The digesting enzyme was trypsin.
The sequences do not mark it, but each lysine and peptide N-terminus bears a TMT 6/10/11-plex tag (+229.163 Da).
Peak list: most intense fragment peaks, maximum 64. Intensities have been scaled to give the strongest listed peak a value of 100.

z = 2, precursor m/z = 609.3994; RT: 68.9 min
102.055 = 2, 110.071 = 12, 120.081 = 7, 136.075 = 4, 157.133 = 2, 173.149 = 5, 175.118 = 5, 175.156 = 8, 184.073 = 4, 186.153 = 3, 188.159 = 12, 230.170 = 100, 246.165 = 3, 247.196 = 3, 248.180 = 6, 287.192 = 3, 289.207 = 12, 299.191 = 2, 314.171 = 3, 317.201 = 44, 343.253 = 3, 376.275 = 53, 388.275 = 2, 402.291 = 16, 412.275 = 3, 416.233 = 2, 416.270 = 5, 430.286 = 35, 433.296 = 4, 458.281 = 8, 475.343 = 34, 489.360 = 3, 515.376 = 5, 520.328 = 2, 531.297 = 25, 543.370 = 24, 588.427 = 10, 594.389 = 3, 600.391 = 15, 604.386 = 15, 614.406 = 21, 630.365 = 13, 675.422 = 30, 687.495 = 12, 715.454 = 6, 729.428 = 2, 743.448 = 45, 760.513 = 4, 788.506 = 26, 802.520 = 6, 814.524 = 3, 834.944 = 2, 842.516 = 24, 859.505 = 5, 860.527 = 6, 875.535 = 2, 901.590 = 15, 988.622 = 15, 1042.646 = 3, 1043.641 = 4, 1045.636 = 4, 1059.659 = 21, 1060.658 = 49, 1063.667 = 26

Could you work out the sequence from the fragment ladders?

Precursor (2+) at m/z 609.3994: neutral mass 1216.784 Da.

The y ladder begins at 19.018 (water plus a proton) and is read from the C-terminus:
y1 376.275: +357.257 = K(+229.16)
y2 475.343: +99.068 = V
y3 588.427: +113.084 = L/I
y4 687.495: +99.068 = V
y5 802.520: +115.025 = D
y6 901.590: +99.070 = V
Gap between the last y ion and the whole peptide (MH+): 316.20 = S with the terminal +229.16

From the N-terminus, the b series, with one proton (1.007) as its origin:
b1 317.201: +316.194 = S with the terminal +229.16
b2 416.270: +99.069 = V
b3 531.297: +115.027 = D
b4 630.365: +99.068 = V
b5 743.448: +113.083 = L/I
b6 842.516: +99.068 = V
From the final b ion to the full peptide (MH+, water subtracted): 357.26 = K(+229.16)

SVDVLVK, calculated mass 1216.780 Da, is the peptide that was matched. Caveat: nothing in these steps tells L from I.

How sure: 0.98
Ions assigned: 230.170: whole tag, 376.275: y1, 743.448: b5, 317.201: b1, 475.343: y2, 531.297: b3, 842.516: b6, 901.590: y6, 600.391: p-H2O^2+, 630.365: b4, 687.495: y4, 289.207: a1, 588.427: y3, 802.520: y5, 715.454: a5, 416.270: b2, 814.524: a6, 314.171: int. VDV, 388.275: a2